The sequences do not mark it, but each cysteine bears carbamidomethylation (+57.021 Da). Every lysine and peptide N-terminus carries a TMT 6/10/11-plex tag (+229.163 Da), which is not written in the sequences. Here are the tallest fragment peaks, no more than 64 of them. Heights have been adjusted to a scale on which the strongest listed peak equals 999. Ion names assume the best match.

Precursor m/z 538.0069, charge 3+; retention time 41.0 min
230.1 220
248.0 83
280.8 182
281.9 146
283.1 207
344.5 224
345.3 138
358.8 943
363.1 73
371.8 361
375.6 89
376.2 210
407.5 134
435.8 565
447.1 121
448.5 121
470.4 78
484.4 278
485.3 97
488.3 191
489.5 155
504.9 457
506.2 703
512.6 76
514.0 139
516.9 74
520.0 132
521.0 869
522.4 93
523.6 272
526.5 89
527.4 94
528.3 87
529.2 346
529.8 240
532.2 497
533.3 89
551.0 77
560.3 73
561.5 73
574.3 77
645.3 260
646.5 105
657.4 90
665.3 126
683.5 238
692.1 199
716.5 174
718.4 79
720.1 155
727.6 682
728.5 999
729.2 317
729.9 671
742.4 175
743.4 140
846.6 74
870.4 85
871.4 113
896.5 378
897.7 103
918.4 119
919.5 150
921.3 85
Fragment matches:
* 376.2 = y1 +K
* 447.1 = y2 +A
* 645.3 = y4 +PT
* 742.4 = y5 +P
* 371.8 = y5(2+)
* 896.5 = y7 +PG
* 716.5 = b2 +KE
* 358.8 = b2(2+)
* 870.4 = b4 +PG
* 435.8 = b4(2+)
* 484.4 = b5(2+) +P
* 574.3 = b7-18(2+)
* 532.2 = precursor-18(3+)
Proposed peptides: {"KEPGPPTAK": "high"}
Molecular formula: C65[13C]12H129N14[15N]3O19 | Calculated mass: 1610.9964 Da | Mass error: +1.5 ppm | Explained intensity: 28% | Cleavages seen: 5 of 8 | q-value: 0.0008 | Organism: Mus musculus | Stretches of unproven order: K1-E2, P3-G4, P6-T7

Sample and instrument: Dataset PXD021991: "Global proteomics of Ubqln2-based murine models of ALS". The study covers Homo sapiens and Mus musculus. Conditions of this sample: material: hippocampus; tmt channels: Ubqln2 knockout and wild type littermates mixed; method: TMT10-plex SPS-MS3, Orbitrap Fusion; fraction: 10. Proteolysis: trypsin. Fragmented using CID. Fragment m/z values are accurate only to about 0.5.